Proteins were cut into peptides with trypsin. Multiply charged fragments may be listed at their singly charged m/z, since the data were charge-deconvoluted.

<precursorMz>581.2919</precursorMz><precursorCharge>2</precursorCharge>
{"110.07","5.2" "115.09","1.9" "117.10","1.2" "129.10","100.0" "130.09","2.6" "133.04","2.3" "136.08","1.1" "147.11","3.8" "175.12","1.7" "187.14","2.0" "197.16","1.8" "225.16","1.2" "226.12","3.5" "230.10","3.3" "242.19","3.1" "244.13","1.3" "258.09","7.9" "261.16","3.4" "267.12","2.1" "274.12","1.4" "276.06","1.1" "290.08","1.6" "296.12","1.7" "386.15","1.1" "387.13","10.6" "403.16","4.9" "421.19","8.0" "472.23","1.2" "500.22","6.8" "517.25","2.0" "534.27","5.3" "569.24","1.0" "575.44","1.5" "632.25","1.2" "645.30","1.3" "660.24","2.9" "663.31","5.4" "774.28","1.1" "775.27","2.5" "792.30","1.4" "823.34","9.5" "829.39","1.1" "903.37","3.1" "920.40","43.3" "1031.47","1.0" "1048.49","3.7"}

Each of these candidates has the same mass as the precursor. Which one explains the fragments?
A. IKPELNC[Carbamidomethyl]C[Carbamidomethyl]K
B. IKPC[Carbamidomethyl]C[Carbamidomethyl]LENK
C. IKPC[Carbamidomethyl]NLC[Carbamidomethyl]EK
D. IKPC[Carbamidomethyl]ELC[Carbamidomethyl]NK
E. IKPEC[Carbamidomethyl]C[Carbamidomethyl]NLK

Result: D, IKPC[Carbamidomethyl]ELC[Carbamidomethyl]NK.

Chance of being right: 99%
Annotated peaks: 129.10 = y1-H2O, 130.09 = y1-NH3, 133.04 = immonium C(cam), 147.11 = y1, 225.16 = b2-NH3, 242.19 = b2, 244.13 = y2-NH3, 261.16 = y2, 387.13 = internal PC[Carbamidomethyl]E, 403.16 = internal C[Carbamidomethyl]EL, 421.19 = y3, 500.22 = internal PC[Carbamidomethyl]EL, 517.25 = y4-NH3, 534.27 = y4, 645.30 = y5-H2O, 660.24 = internal PC[Carbamidomethyl]ELC[Carbamidomethyl], 663.31 = y5, 823.34 = y6, 903.37 = y7-NH3, 920.40 = y7, 1031.47 = y8-NH3, 1048.49 = y8